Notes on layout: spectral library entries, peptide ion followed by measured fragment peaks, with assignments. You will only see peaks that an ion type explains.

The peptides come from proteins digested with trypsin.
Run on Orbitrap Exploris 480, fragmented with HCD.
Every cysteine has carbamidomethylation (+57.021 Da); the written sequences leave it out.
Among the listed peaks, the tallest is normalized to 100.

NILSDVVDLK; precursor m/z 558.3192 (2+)
- 129.102/5.0 y1-H2O
- 130.086/2.2 y1-NH3
- 147.113/5.8 y1
- 183.113/12.4 internal LS-H2O
- 187.108/1.0 internal DV-CO
- 200.139/100.0 a2
- 201.124/2.4 internal LS
- 215.103/2.1 internal DV
- 228.135/24.2 b2
- 242.187/1.1 y2-H2O
- 260.197/14.1 y2
- 298.140/1.4 internal LSD-H2O
- 302.135/5.6 internal SDV
- 314.170/3.0 internal DVV
- 316.150/5.3 internal LSD
- 324.192/1.1 b3-NH3
- 341.219/4.5 b3
- 357.213/1.0 y3-H2O
- 375.224/10.6 y3
- 401.205/2.3 internal SDVV
- 415.219/6.1 internal LSDV
- 429.199/1.9 internal DVVD
- 474.292/7.5 y4
- 573.361/6.3 y5
- 688.388/5.1 y6
- 757.409/1.1 y7-H2O
- 775.420/24.2 y7
- 870.491/2.0 y8-H2O
- 888.504/44.1 y8
Confidence in the match: 0.99

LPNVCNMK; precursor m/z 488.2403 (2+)
- 129.102/21.7 y1-H2O
- 130.086/8.0 y1-NH3
- 133.043/4.6 immonium C(cam)
- 147.112/15.9 y1
- 183.149/11.1 a2
- 184.108/8.9 internal PN-CO
- 186.123/6.5 internal NV-CO
- 211.144/8.1 b2
- 212.103/28.6 internal PN
- 214.118/4.1 internal NV
- 275.081/7.7 internal CN
- 278.153/4.3 y2
- 311.171/9.7 internal PNV
- 325.187/4.0 b3
- 374.149/6.3 internal NVC
- 392.196/10.4 y3
- 423.185/22.0 y7-NH3²⁺
- 431.699/100.0 y7²⁺
- 471.202/5.2 internal PNVC
- 535.199/3.7 y4-NH3
- 552.226/32.7 y4
- 585.243/8.7 internal PNVCN
- 651.296/32.3 y5
- 716.285/3.6 internal PNVCNM
- 748.312/9.0 y6-NH3
- 765.337/67.9 y6
- 845.366/3.7 y7-NH3
- 862.391/36.8 y7
Confidence in the match: 0.99

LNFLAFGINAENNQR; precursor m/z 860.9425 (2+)
- 120.080/10.7 immonium F
- 158.093/5.3 y1-NH3
- 175.119/12.5 y1
- 211.107/9.5 b2-NH3
- 228.134/68.9 b2
- 233.165/6.7 internal FL-CO
- 261.159/6.6 internal FL
- 299.170/5.6 internal INA
- 303.179/4.7 y2
- 332.197/9.4 internal FLA
- 375.202/66.6 b3
- 417.220/8.6 y3
- 446.239/18.7 internal NFLA
- 488.288/5.2 b4
- 531.261/10.4 y4
- 542.294/5.9 b5-NH3
- 559.321/5.9 b5
- 660.305/14.2 y5
- 731.341/14.5 y6
- 828.363/7.2 y7-NH3
- 845.385/50.1 y7
- 958.468/21.2 y8
- 1015.490/92.3 y9
- 1162.558/100.0 y10
- 1216.580/5.1 y11-NH3
- 1233.597/96.0 y11
- 1346.681/22.7 y12
- 1493.751/11.6 y13
Confidence in the match: 0.99

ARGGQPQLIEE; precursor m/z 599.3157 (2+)
- 130.050/9.7 y1-H2O
- 148.060/18.7 y1
- 259.092/83.1 y2-H2O
- 277.103/16.8 y2
- 284.153/13.5 b6²⁺
- 339.202/9.5 internal PQL
- 348.182/61.7 b7²⁺
- 404.724/47.3 b8²⁺
- 442.251/12.7 a5
- 470.245/78.3 b5
- 667.364/11.7 a7
- 695.357/86.9 b7
- 780.445/43.0 a8
- 808.440/100.0 b8
- 893.530/54.1 a9
- 921.525/45.7 b9
- 1050.561/13.0 b10
Confidence in the match: 0.99

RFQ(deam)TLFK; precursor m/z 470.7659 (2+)
- 120.081/97.3 immonium F
- 129.102/83.0 y1-H2O
- 130.086/46.5 y1-NH3
- 147.112/58.7 y1
- 187.144/87.0 internal TL-CO
- 215.139/8.2 internal TL
- 276.170/6.1 y2-H2O
- 277.154/2.0 y2-NH3
- 294.181/28.0 y2
- 324.178/2.4 b5²⁺
- 405.224/2.6 a3
- 433.218/9.9 b3
- 461.760/2.5 precursor-H2O²⁺
- 462.253/4.5 precursor-NH3²⁺
- 506.272/5.5 a4
- 508.311/2.2 y4
- 516.256/9.4 b4-H2O
- 517.244/3.1 b4-NH3
- 534.266/39.6 b4
- 619.355/48.4 a5
- 629.342/4.8 b5-H2O
- 630.328/6.7 b5-NH3
- 647.351/100.0 b5
- 766.424/41.9 a6
- 794.418/34.4 b6
Confidence in the match: 0.90